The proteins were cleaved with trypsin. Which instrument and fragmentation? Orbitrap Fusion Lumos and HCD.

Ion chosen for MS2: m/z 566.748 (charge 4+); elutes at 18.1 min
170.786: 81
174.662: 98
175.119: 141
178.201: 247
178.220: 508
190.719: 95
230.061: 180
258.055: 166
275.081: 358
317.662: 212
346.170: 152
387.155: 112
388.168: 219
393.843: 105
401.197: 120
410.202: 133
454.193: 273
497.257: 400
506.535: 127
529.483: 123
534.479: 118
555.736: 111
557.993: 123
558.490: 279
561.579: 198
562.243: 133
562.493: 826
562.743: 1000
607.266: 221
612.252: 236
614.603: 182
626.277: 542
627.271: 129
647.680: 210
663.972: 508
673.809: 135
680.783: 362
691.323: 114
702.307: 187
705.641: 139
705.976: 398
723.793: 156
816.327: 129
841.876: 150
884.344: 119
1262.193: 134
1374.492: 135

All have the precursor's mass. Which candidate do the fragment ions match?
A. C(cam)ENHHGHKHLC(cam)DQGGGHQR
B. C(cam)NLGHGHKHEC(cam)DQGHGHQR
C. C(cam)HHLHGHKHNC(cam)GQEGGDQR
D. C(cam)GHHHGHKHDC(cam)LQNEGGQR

B

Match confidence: near certain, 99%
Matched peaks: y1 = 175.119, y4 = 497.257, y5++ = 317.662, y6++ = 346.170, y7++ = 410.202, y10++ = 612.252, y11++ = 680.783, y11+++ = 454.193, y14++ = 841.876, y14+++ = 561.579, y15+++ = 607.266, y16+++ = 626.277, y17+++ = 663.972, b2 = 275.081, b3 = 388.168, b2-NH3 = 258.055, precursor-H2O++++ = 562.243, precursor-NH3++++ = 562.493, precursor-NH3++++ 13C = 562.743